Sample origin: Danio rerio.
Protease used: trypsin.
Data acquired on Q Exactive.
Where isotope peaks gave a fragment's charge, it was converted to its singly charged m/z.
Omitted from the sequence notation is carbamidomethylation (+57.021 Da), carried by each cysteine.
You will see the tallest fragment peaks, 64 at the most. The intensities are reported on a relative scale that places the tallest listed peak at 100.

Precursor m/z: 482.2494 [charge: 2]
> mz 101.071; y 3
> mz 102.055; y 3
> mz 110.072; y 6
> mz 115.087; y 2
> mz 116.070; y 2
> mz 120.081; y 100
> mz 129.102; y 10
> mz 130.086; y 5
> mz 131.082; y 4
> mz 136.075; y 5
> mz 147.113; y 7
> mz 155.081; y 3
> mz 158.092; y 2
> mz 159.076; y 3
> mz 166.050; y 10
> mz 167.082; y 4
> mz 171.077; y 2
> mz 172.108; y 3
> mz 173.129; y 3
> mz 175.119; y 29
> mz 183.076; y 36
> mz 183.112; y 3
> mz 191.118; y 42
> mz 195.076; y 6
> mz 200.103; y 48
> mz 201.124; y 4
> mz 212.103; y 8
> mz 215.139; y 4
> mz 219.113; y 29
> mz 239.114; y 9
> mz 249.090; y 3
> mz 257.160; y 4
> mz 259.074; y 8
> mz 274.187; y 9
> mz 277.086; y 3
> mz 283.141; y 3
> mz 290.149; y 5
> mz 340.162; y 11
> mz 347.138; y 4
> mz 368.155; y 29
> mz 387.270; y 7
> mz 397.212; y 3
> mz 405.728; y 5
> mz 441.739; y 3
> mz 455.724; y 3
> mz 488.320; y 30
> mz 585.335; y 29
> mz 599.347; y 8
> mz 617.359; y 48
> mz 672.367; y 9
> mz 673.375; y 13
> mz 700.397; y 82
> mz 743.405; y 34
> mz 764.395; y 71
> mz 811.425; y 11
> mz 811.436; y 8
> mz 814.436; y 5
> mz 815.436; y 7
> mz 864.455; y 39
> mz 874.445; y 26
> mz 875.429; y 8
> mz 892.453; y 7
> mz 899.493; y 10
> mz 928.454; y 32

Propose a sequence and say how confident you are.
#1 AQM(+15.99)ETLVR - 99%

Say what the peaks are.
immonium Q: 101.07
immonium E: 102.06
y1-NH3: 158.09
a2: 172.11
y1: 175.12
b2-NH3: 183.08
b2: 200.10
y2-NH3: 257.16
y2: 274.19
b3-CH4SO: 283.14
b3: 347.14
y3: 387.27
y4: 488.32
y5-H2O: 599.35
y5: 617.36
y6-CH4SO: 700.40
y6: 764.40
y7-H2O: 874.45
y7-NH3: 875.43
y7: 892.45

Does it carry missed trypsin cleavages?
None were missed.

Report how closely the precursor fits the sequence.
Referenced to the computed m/z of 482.2500, the error is -1.3 ppm.